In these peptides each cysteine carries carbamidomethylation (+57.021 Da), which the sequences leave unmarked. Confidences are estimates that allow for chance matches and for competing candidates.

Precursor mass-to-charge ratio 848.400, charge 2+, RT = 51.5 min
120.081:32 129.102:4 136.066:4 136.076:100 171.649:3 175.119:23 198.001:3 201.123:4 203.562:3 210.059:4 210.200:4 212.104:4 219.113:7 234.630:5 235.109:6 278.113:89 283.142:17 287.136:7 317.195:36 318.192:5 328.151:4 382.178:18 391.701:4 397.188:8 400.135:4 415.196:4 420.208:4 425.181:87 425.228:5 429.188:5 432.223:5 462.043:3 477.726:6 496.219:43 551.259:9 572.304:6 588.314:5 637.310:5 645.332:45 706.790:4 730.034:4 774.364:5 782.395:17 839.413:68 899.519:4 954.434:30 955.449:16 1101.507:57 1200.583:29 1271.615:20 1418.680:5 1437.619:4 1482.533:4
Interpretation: [+43.0058]-AYFAVFDGHGGVDAAR
Certainty: firm
Runners-up: n/a
Modifications: carbamylation on the N-terminus | Elemental formula: C76H106N22O23 | Calculated monoisotopic mass: 1694.7801 Da | Protein: Protein phosphatase 1F (PPM1F, P49593) | Taxon: Homo sapiens
Annotated peaks: imm F 120.081, imm Y 136.076, y1 175.119, FA internal 219.113, b2 278.113, y3 317.195, YFA internal 382.178, y8^2 391.701, a3 397.188, y4-17 415.196, y9^2 420.208, b3 425.181, y4 432.223, y10^2 477.726, b4 496.219, y11^2 551.259, y6 588.314, y7 645.332, y8 782.395, y9 839.413, y10 954.434, y11 1101.507, y12 1200.583, y13 1271.615, y14 1418.680

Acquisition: Derived from Homo sapiens. Experimental condition: material: lung tissue; clinical group: adjacent non-tumor lung; method: label-free LC-MS/MS, Q Exactive, basic reversed-phase fractionation; fraction: bRPLC fraction 11. Proteins were proteolysed with trypsin. These are HCD spectra.